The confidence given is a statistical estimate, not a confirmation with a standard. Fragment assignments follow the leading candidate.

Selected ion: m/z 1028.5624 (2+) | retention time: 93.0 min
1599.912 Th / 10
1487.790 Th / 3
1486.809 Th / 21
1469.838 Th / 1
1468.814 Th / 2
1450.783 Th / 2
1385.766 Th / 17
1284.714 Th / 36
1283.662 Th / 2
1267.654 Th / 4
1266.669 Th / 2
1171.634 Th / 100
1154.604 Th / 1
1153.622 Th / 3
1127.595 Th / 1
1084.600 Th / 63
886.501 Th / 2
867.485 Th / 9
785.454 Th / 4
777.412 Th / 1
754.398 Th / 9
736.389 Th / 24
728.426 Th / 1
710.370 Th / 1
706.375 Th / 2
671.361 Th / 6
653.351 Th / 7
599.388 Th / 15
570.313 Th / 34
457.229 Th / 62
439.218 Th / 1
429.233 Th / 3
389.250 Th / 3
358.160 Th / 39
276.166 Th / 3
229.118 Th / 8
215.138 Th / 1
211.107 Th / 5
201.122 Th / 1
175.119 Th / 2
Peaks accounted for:
* 175.119 = y1
* 276.166 = y2
* 389.250 = y3
* 599.388 = y5
* 728.426 = y6
* 785.454 = y7
* 886.501 = y8
* 1084.600 = y10
* 1171.634 = y11
* 1284.714 = y12
* 1385.766 = y13
* 1486.809 = y14
* 229.118 = b2
* 358.160 = b3
* 457.229 = b4
* 570.313 = b5
* 671.361 = b6
* 1153.622 = y11-H2O
* 1154.604 = y11-NH3
* 211.107 = b2-H2O
* 439.218 = b4-H2O
* 653.351 = b6-H2O
* 754.398 = b7-H2O
* 867.485 = b8-H2O
* 201.122 = a2
* 429.233 = a4
* 215.138 = int(IT)
Best match: (ac)-SVEVITTISPTTGEPIITR [high, 99%]
Molecular formula: C90H154N22O32
Monoisotopic mass: 2055.1100 Da
Precursor error: +0.1 ppm
Backbone bonds with an ion: 15 of 18
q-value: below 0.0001
Protein match: aldehyde dehydrogenase (NAD(+)) (SMACR_03754, A0A8S8ZIJ7)
Position in protein: 2-20
Precursor neutral mass: 2055.110 Da
Order taken from the database: S1-V2, P10-T11, P15-I16

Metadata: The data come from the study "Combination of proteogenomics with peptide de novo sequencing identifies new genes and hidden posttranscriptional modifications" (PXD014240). Source species: Sordaria macrospora. Conditions of this sample: strain: R19027 (wild type); genotype: wild type; genome: PRJNA391581; material: mycelium; time: 7 days; medium: BMM liquid medium; method: trypsin digestion, pH 8. Protease used: trypsin.